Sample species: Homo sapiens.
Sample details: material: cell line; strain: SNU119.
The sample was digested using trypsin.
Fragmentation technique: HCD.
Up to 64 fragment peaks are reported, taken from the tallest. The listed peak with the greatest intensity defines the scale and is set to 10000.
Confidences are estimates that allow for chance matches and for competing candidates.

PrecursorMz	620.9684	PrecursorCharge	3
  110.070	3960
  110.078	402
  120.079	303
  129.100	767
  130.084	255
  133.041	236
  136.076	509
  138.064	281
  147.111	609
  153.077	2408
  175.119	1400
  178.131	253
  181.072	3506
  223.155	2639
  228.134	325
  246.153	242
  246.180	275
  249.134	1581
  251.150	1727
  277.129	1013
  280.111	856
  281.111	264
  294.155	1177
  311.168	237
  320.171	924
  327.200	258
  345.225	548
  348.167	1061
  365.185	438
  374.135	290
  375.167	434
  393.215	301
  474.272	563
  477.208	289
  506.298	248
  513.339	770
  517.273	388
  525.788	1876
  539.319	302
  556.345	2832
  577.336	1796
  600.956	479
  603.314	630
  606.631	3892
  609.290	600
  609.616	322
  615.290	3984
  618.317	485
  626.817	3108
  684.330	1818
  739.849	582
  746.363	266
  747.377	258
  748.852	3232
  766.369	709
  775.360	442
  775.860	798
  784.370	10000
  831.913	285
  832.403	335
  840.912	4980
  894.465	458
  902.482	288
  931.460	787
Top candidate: (carb)-HIAEDSDRKYEEVAR (prob. 99%)
Modified residues: carbamylation on the N-terminus; Molecular formula: C77H121N25O29; From protein: Tropomyosin beta chain (TPM2, P07951); Protein positions: 153-167; Organism: Homo sapiens; Precursor neutral mass: 1859.883 Da
Peaks accounted for: y13^2+ (784.370), y14^2+ (840.912), prec-NH3^3+ (615.290), Imm-H (110.070), b1 (181.072), y12^2+ (748.852), y10^2+ (626.817), a1 (153.077), y8^2+ (525.788), y11^2+ (684.330), y1 (175.119), b2 (294.155), y13-NH3^2+ (775.860), y6 (766.369), y5 (603.314), y12-H2O^2+ (739.849), y4 (474.272), y3 (345.225), Imm-Y (136.076), y7 (894.465), y13-H2O^2+ (775.360), y8-NH3^2+ (517.273), y14-NH3^2+ (832.403), y14-H2O^2+ (831.913), y2 (246.153)